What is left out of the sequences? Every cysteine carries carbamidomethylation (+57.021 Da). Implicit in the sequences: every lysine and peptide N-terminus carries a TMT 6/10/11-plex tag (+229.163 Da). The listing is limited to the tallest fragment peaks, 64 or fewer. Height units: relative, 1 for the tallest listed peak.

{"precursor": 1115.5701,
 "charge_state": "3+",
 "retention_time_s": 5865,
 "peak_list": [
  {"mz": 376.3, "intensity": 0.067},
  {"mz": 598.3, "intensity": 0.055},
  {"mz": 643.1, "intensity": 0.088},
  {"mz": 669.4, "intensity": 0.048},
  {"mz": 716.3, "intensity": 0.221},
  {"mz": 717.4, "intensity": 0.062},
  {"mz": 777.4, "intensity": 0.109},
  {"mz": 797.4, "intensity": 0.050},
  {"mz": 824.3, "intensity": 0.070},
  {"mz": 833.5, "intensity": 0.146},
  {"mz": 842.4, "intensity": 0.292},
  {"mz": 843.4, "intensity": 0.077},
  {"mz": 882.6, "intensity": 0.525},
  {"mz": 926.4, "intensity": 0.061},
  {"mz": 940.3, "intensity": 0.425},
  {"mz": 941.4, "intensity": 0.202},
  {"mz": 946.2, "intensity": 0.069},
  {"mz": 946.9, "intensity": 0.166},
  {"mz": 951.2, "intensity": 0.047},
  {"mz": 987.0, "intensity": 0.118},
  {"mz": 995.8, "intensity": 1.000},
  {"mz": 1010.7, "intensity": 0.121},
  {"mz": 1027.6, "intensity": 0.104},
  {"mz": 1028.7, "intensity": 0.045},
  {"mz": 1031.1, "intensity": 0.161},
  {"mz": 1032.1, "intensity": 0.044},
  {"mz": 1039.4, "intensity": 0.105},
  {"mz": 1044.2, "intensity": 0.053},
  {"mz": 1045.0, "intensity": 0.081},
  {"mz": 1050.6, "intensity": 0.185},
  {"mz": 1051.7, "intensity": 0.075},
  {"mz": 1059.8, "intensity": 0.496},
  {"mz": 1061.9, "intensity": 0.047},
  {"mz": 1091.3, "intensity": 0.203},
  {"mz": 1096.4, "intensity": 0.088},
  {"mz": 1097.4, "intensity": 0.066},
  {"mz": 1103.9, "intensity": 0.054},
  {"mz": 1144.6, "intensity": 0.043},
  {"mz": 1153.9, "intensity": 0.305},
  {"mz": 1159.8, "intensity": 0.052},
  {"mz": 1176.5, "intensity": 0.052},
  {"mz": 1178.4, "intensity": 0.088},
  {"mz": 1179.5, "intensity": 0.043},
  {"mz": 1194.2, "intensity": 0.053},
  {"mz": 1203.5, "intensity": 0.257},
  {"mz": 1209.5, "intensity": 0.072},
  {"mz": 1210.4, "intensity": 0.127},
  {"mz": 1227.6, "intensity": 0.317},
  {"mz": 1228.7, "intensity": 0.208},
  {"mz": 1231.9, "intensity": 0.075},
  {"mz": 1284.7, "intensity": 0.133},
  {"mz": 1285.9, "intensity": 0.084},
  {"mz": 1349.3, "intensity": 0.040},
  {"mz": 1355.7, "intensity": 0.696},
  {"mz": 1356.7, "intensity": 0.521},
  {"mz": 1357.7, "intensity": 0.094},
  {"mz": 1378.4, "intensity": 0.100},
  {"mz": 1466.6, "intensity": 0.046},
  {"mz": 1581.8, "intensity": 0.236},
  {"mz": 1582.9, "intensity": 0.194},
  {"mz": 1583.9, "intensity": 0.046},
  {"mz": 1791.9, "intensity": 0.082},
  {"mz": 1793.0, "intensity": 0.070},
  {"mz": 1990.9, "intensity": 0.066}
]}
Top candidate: PSALAQETSLGAPEPLSGEQLVGS[Phospho]PQDK [very high]
Mods: phosphorylation on S24 | Chemical formula: C136[13C]8H237N34[15N]2O52P | Calculated mass: 3343.6954 Da | Explained intensity: 80% | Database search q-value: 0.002 | Protein match: DNA excision repair protein ERCC-6-like (ERCC6L, Q2NKX8) | Location: 1165-1192 | Species: Homo sapiens | Neutral mass: 3343.688 Da | Stretches of unproven order: P1-L4, S9-L10, P15-L16, G18-L21, G23-S24, P25-D27
Peaks accounted for: 376.3 = y1, 598.3 = b4, 669.4 = b5, 716.3 = y4, 717.4 = y4 M+1, 777.4 = y12 2+, 797.4 = b6, 833.5 = y14-H3PO4 2+, 842.4 = y6-H3PO4, 843.4 = y6-H3PO4 M+1, 882.6 = y14 2+, 926.4 = b7, 940.3 = y6, 946.9 = y15 2+, 987.0 = y16-NH3 2+ or y16-H2O 2+, 995.8 = y16 2+, 1010.7 = y18-H3PO4 2+, 1027.6 = b8, 1028.7 = b8 M+1, 1031.1 = y17 2+, 1039.4 = y7, 1050.6 = y18-H2O 2+, 1059.8 = y18 2+, 1144.6 = b21-H2O 2+, 1153.9 = b21 2+, 1159.8 = y20 2+, 1194.2 = b22-H2O 2+, 1203.5 = b22 2+, 1210.4 = y21 2+, 1227.6 = b10, 1228.7 = b10 M+1, 1284.7 = b11, 1355.7 = b12, 1356.7 = b12 M+1, 1466.6 = y11, 1581.8 = b14, 1582.9 = b14 M+1, 1791.9 = b16, 1793.0 = b16 M+1

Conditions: The sample originates from Homo sapiens. The sample: strain: HEK293T; material: cells; extract: phosphopeptide enrichment (Fe-NTA); fraction: 5. Protease: trypsin. Peptides were fragmented with CID and the spectra were recorded on Orbitrap Fusion Lumos. Expect fragment mass errors of up to 0.5 m/z.